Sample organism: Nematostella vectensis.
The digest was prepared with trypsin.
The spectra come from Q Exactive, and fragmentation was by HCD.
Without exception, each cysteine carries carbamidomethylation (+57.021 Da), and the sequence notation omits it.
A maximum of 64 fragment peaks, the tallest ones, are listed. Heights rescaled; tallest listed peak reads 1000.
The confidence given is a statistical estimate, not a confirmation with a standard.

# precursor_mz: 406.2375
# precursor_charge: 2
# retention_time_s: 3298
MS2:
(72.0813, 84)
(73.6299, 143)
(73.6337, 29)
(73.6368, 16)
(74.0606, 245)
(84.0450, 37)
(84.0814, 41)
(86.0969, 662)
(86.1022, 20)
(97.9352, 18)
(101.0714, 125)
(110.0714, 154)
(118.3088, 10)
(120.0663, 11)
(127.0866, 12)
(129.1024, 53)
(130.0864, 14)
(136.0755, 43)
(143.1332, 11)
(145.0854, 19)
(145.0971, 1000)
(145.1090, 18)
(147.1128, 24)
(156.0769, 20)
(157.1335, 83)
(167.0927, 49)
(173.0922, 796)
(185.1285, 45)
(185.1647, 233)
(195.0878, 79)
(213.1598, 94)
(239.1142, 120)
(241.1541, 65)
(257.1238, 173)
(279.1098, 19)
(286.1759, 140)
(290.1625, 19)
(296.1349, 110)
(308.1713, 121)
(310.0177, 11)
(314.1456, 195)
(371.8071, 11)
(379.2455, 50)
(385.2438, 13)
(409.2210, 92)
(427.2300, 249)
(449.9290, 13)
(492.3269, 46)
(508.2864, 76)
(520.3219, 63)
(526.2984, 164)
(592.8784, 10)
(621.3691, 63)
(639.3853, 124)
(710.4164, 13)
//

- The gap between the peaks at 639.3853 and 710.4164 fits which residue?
  Gap of 71.0311 observed, consistent with residue mass 71.0371 for alanine (A).

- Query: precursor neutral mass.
  First m/z − 1.00728, then × 2: 810.460 Da.

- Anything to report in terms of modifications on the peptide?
  No.

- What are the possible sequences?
  TALVIGHT
Confidence: 99%

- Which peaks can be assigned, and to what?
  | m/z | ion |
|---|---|
| 72.08 | imm. V |
| 74.06 | a1+ |
| 86.10 | imm. L/I |
| 110.07 | imm. H |
| 120.07 | y1+ |
| 145.10 | a2+ |
| 157.13 | internal-AL-CO |
| 167.09 | internal-GH-CO |
| 173.09 | b2+ |
| 185.13 | internal-AL |
| 185.16 | internal-LV-CO |
| 195.09 | internal-GH |
| 213.16 | internal-LV |
| 239.11 | y2-H2O+ |
| 257.12 | y2+ |
| 286.18 | b3+ |
| 296.13 | y3-H2O+ |
| 308.17 | internal-IGH |
| 314.15 | y3+ |
| 385.24 | b4+ |
| 409.22 | y4-H2O+ |
| 427.23 | y4+ |
| 508.29 | y5-H2O+ |
| 526.30 | y5+ |
| 621.37 | y6-H2O+ |
| 639.39 | y6+ |
| 710.42 | y7+ |

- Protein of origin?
  Profilin (NEMVEDRAFT_v1g246711, A7SQ65), residues 108 to 115.

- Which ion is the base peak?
  Ion a2+ is the peak at m/z 145.0971: the first 2 residues (TA), charge 1+, minus CO.

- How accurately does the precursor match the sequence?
  A theoretical m/z of 406.2373 puts the error at +0.6 ppm.

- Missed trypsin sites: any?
  Zero missed sites.